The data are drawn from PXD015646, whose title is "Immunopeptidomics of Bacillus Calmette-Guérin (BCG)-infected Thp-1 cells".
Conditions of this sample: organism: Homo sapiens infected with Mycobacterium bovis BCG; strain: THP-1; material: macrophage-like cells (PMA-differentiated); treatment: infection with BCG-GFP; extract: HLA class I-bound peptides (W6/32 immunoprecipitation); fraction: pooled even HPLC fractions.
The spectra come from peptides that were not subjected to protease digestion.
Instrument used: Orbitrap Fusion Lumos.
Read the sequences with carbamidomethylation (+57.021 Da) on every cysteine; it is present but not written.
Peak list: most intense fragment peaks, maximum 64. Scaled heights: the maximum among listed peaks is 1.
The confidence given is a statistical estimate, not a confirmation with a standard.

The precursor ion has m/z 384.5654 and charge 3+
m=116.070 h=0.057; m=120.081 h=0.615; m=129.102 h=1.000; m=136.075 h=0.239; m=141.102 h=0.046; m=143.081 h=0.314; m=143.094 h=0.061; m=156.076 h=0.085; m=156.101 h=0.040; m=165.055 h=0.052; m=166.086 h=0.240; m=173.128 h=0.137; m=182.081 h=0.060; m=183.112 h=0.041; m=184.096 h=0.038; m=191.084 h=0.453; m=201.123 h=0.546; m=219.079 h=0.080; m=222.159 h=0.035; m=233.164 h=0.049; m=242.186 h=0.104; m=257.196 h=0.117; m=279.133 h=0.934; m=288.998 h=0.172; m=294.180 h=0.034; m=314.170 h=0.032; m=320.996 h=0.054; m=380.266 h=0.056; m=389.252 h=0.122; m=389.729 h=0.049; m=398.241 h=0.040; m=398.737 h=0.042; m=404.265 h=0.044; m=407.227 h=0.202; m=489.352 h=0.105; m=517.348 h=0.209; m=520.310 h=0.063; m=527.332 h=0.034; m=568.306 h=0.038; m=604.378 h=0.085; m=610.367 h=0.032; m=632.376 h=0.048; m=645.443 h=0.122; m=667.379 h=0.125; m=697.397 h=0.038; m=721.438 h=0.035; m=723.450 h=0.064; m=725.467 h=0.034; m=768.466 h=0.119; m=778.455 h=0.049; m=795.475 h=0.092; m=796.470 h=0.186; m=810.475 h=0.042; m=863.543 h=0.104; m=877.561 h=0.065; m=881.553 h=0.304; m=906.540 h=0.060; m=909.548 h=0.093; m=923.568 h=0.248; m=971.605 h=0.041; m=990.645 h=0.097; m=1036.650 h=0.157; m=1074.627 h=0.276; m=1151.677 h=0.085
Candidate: DLKKFLKPY - firm
Molecular formula: C57H90N12O13 | Error: -0.6 ppm | Matched intensity: 44% | Backbone bonds with an ion: 8 of 8 | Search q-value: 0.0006 | Protein: Sodium/potassium-transporting ATPase subunit beta-3 (ATP1B3, P54709) | Neutral mass: 1150.674 Da | Residues the ladder does not order: none
Identified fragments:
| m/z | ion |
|---|---|
| 120.081 | immonium F |
| 136.075 | immonium Y |
| 182.081 | y1 |
| 201.123 | a2 |
| 279.133 | y2 |
| 389.252 | internal KFL |
| 389.729 | y6-NH3²⁺ |
| 398.241 | y6²⁺ |
| 404.265 | internal KKF |
| 407.227 | y3 |
| 517.348 | internal LKKF |
| 520.310 | y4 |
| 604.378 | a5 |
| 632.376 | b5 |
| 667.379 | y5 |
| 778.455 | y6-NH3 |
| 795.475 | y6 |
| 906.540 | y7-NH3 |
| 923.568 | y7 |
| 1036.650 | y8 |
| 1151.677 | prec |